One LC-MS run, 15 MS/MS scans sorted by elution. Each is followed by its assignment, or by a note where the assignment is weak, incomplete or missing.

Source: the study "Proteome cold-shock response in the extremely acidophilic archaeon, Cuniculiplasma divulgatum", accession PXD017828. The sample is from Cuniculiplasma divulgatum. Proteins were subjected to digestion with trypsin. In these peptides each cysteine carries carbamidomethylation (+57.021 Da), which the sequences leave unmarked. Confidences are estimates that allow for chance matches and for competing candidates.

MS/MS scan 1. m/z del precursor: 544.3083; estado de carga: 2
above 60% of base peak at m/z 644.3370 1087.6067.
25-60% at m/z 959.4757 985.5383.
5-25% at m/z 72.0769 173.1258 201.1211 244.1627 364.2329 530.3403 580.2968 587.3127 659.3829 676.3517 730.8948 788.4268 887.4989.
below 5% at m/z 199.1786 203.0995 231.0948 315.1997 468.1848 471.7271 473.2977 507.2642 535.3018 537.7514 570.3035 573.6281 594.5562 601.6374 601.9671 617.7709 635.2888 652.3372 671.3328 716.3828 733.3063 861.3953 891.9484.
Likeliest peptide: ISLDLENKR, 0.90
Monoisotopic mass: 1086.6033 Da; Precursor error: -1.2 ppm; Matched intensity: 27%
Labelled peaks: [(173.1258, "a2"), (201.1211, "b2"), (535.3018, "prec-H2O²⁺"), (659.3829, "y5"), (887.4989, "y7"), (1087.6067, "prec")]

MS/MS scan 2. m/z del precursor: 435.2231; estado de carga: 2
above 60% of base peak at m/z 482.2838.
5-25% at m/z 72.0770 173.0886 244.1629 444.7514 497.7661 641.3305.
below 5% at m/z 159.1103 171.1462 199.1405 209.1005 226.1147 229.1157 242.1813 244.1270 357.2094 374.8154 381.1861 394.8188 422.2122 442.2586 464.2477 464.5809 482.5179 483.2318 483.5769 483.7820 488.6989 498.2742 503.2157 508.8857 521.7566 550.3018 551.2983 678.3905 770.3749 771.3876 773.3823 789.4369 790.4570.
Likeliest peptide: VESFYPK, 0.90
Monoisotopic mass: 868.4331 Da; Precursor error: -1.6 ppm; Matched intensity: 13%; Source protein: CDGSH-type zinc finger domain protein (CPM_0280, A0A1N5SPP9)
Labelled peaks: [(229.1157, "b2"), (244.1629, "y2"), (641.3305, "y5"), (770.3749, "y6")]

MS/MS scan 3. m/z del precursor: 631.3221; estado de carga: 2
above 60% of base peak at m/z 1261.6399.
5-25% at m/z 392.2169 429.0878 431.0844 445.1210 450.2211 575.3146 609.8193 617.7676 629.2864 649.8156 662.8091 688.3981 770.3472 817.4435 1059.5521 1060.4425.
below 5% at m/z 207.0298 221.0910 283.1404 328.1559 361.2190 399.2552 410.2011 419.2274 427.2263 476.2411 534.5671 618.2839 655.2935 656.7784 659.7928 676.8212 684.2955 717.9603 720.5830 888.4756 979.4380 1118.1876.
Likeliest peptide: TTGNAELVDVSR, 0.90
Monoisotopic mass: 1260.6310 Da; Precursor error: -1.1 ppm; Matched intensity: 46%; Source protein: Xaa-Pro aminopeptidase (CPM_0107, A0A1N5S9N4)
Labelled peaks: [(361.2190, "y3"), (476.2411, "y4"), (575.3146, "y5"), (688.3981, "y6"), (817.4435, "y7"), (888.4756, "y8"), (1059.5521, "y10"), (1261.6399, "prec")]

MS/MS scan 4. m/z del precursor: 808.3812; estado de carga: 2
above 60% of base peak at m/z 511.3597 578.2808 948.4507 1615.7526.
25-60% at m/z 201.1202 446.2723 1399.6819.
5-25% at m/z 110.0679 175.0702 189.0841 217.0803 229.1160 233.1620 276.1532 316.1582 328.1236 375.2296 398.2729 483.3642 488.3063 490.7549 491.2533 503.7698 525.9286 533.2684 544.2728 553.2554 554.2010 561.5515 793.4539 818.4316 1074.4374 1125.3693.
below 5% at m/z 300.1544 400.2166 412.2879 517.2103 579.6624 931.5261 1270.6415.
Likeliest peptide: SEESDHIENSISIR, 0.90
Monoisotopic mass: 1614.7485 Da; Precursor error: -0.4 ppm; Matched intensity: 23%; Source protein: Predicted RNA-binding protein with KH domains (CPM_1510, A0A1N5VU31)
Labelled peaks: [(189.0841, "a2"), (217.0803, "b2"), (375.2296, "y3"), (818.4316, "y7"), (931.5261, "y8"), (1270.6415, "y11"), (1399.6819, "y12"), (1615.7526, "prec")]

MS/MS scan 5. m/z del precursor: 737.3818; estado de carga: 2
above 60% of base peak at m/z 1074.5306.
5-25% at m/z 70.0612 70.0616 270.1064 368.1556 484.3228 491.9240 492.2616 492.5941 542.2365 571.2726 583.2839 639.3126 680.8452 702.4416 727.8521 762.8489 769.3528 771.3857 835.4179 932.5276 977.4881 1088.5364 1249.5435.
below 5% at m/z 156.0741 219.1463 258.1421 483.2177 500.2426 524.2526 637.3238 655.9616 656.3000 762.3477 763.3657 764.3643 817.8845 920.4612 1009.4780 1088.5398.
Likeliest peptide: LSGKPGLGIEMDEK, 0.90
Monoisotopic mass: 1472.7545 Da; Precursor error: -3.7 ppm; Matched intensity: 9%; Source protein: Mandelate racemase subfamily of enolase superfamily enzyme (CPM_1948, A0A1N5WW01)
Labelled peaks: [(258.1421, "b3"), (637.3238, "y12²⁺"), (680.8452, "y13²⁺"), (764.3643, "y6"), (1088.5364, "y10")]

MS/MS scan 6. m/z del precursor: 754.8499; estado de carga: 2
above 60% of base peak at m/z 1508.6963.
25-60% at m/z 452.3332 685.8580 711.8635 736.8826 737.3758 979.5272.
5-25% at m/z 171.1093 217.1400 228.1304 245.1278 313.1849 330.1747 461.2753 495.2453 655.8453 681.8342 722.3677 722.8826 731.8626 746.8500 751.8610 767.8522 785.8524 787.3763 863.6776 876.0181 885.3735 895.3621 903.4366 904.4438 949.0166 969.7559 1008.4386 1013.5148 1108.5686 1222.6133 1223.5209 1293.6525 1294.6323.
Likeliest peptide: TAISQIEMEDSER, 0.90
Monoisotopic mass: 1507.6824 Da; Precursor error: +1.9 ppm; Matched intensity: 17%
Labelled peaks: [(895.3621, "y7"), (1008.4386, "y8"), (1223.5209, "y10"), (1508.6963, "prec")]

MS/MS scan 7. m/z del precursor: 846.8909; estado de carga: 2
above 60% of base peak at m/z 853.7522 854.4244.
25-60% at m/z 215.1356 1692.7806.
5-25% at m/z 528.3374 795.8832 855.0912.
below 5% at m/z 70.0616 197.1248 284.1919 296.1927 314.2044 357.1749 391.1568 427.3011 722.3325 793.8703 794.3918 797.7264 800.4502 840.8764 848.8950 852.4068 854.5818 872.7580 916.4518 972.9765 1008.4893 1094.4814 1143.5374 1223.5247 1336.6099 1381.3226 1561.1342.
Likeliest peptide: DLQIEDDQGASVMGSK, 0.60
Labelled peaks: [(357.1749, "b3"), (1094.4814, "y11"), (1223.5247, "y12"), (1336.6099, "y13"), (1692.7806, "prec")]

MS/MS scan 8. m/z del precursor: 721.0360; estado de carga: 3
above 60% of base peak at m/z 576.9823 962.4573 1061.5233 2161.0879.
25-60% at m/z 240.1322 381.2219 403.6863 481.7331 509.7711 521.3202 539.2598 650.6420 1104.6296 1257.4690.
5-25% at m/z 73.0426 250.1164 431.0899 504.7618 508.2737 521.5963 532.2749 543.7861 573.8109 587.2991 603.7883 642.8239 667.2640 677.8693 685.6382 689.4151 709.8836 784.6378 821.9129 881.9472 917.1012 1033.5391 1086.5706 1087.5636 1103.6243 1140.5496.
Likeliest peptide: IYRPSNGQVALPSLSNDSSR, 0.60
Labelled peaks: [(481.7331, "y9²⁺"), (508.2737, "b9²⁺"), (543.7861, "b10²⁺"), (962.4573, "y9"), (1086.5706, "b10")]

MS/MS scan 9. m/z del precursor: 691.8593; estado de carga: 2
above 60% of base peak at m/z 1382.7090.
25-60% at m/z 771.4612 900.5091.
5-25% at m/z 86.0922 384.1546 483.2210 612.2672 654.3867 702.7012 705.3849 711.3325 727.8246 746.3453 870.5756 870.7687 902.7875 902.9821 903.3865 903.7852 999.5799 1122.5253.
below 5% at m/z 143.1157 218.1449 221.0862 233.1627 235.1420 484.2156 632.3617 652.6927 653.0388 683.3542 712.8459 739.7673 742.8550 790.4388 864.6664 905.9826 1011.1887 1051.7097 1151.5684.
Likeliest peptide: GYYVEPTIIEAK, 0.90
Monoisotopic mass: 1381.7129 Da; Precursor error: -6.4 ppm; Matched intensity: 28%; Source protein: NAD-dependent aldehyde dehydrogenase (CPM_0623, A0A1N5TPY2)
Labelled peaks: [(384.1546, "b3"), (483.2210, "b4"), (612.2672, "b5"), (683.3542, "prec-NH3²⁺"), (771.4612, "y7"), (900.5091, "y8"), (999.5799, "y9")]

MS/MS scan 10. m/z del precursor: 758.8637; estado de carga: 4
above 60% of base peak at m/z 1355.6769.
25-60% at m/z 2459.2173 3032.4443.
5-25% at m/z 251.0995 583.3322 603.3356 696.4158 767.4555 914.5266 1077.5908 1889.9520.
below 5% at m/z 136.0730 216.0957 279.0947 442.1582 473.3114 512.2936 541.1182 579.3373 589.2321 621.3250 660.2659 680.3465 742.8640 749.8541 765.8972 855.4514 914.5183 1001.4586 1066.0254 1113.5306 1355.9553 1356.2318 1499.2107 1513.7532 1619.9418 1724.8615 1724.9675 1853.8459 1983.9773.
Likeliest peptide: EPEPALHVEETTNTSEGDQIFEPHGLR, 0.60
Labelled peaks: [(579.3373, "y5"), (742.8640, "y13²⁺"), (855.4514, "y7"), (1113.5306, "b10-H2O")]

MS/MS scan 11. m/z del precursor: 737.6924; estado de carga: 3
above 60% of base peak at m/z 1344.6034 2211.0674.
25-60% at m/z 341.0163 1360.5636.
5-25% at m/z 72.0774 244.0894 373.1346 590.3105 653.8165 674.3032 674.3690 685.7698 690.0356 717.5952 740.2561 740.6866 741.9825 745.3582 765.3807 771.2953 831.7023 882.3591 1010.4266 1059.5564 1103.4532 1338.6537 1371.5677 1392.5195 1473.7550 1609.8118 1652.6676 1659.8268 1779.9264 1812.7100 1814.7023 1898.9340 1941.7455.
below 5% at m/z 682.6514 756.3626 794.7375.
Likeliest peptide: EGNMGIGIDQHPFNNIDLAR, 0.60
Labelled peaks: [(590.3105, "y10-NH3²⁺"), (1059.5564, "y9"), (1609.8118, "y14"), (1779.9264, "y16"), (2211.0674, "prec")]

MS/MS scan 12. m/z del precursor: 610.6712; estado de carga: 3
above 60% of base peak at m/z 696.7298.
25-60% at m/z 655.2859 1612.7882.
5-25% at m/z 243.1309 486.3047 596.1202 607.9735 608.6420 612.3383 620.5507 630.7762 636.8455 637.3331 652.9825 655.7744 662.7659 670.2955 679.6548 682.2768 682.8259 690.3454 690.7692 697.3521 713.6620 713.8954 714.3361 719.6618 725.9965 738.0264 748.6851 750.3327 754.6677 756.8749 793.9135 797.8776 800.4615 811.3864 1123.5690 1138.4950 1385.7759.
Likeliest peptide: ETTIIWLTEGSLPNKK, 0.90
Monoisotopic mass: 1828.9935 Da; Precursor error: -0.9 ppm; Matched intensity: 9%; Source protein: Glucosamine--fructose-6-phosphate aminotransferase (CSP5_1665, A0A1N5W748)
Labelled peaks: [(486.3047, "y4"), (636.8455, "y11²⁺"), (800.4615, "y14²⁺"), (1385.7759, "y12")]

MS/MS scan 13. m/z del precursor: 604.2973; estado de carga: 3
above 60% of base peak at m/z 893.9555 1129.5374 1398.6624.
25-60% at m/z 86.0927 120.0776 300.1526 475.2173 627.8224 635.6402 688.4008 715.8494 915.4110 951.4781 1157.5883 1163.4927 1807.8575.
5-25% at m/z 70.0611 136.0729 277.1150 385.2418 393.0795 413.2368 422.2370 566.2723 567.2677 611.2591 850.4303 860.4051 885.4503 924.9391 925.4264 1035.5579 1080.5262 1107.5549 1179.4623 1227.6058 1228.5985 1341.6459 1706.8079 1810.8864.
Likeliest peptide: IADIGNFETGEEIFQK, 0.99
Monoisotopic mass: 1809.8785 Da; Precursor error: -4.6 ppm; Matched intensity: 42%; Source protein: DNA repair and recombination protein RadA (radA, A0A1N5SRZ5)
Labelled peaks: [(300.1526, "b3"), (385.2418, "a4"), (413.2368, "b4"), (422.2370, "y3"), (567.2677, "b6-NH3"), (850.4303, "y7"), (860.4051, "b8"), (951.4781, "y8"), (1080.5262, "y9"), (1129.5374, "b11-H2O"), (1227.6058, "y10"), (1228.5985, "y10 M+1"), (1341.6459, "y11"), (1398.6624, "y12"), (1810.8864, "prec")]

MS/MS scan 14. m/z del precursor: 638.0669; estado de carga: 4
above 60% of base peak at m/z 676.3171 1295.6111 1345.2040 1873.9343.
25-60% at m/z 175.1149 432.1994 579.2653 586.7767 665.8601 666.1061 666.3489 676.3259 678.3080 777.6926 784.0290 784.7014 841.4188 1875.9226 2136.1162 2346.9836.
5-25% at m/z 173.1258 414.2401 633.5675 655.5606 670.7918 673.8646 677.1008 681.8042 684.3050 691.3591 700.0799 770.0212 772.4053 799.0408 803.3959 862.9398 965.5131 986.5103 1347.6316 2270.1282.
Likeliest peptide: KLTFYDGPEVIHISSADPFCPR, 0.60
Labelled peaks: [(432.1994, "y3"), (579.2653, "y4"), (633.5675, "prec-H2O⁴⁺"), (676.3259, "y5"), (770.0212, "y20³⁺"), (862.9398, "y15²⁺"), (1873.9343, "b17")]

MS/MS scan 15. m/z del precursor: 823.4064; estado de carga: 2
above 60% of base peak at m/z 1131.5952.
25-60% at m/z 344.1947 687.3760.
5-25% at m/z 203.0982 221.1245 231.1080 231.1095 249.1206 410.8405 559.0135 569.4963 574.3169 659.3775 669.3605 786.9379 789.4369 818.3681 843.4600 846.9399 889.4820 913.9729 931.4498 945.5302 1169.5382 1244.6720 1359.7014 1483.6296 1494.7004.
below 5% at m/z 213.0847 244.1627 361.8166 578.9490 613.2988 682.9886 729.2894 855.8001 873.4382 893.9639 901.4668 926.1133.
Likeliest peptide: ENGLDDIMAIATASPK, 0.60
Labelled peaks: [(244.1627, "y2"), (574.3169, "y6"), (889.4820, "y9")]